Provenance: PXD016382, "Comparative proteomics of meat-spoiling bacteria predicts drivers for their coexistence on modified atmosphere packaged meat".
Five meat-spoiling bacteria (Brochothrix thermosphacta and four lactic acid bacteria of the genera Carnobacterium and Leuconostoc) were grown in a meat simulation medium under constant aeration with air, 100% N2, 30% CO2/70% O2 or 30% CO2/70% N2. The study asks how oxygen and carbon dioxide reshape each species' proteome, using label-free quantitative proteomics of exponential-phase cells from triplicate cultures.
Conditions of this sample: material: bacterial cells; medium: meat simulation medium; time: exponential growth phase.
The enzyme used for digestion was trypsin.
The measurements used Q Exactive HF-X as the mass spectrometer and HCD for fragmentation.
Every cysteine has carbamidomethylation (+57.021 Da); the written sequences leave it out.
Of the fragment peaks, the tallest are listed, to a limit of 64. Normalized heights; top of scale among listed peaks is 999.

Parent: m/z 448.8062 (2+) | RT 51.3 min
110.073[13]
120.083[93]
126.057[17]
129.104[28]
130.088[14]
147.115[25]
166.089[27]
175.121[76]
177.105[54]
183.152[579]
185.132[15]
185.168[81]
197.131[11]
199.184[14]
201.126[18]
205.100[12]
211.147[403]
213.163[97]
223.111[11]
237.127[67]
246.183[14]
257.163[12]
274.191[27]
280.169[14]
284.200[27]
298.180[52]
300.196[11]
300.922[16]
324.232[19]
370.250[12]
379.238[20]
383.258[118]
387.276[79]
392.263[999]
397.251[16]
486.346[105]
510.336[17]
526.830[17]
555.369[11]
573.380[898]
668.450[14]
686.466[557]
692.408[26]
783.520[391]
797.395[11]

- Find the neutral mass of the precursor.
  Multiplying (m/z − 1.00728) by 2 gives a neutral mass of 895.598 Da.

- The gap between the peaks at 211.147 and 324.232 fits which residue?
  They sit 113.085 apart, and that matches leucine or isoleucine (L/I) (residue mass 113.084).

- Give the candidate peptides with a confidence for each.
  1) IPLSVLVR	99%

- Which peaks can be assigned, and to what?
  175.121 y1 | 274.191 y2 | 387.276 y3 | 486.346 y4 | 573.380 y5 | 686.466 y6 | 783.520 y7 | 392.263 y7^2 | 211.147 b2 | 324.232 b3 | 510.336 b5 | 257.163 y2-17 | 370.250 y3-17 | 555.369 y5-18 | 668.450 y6-18 | 383.258 y7-18^2 | 183.152 a2 | 185.168 internal VL-28 | 201.126 internal LS | 213.163 internal VL | 280.169 internal PLS-18 | 298.180 internal PLS | 300.196 internal LSV | 397.251 internal PLSV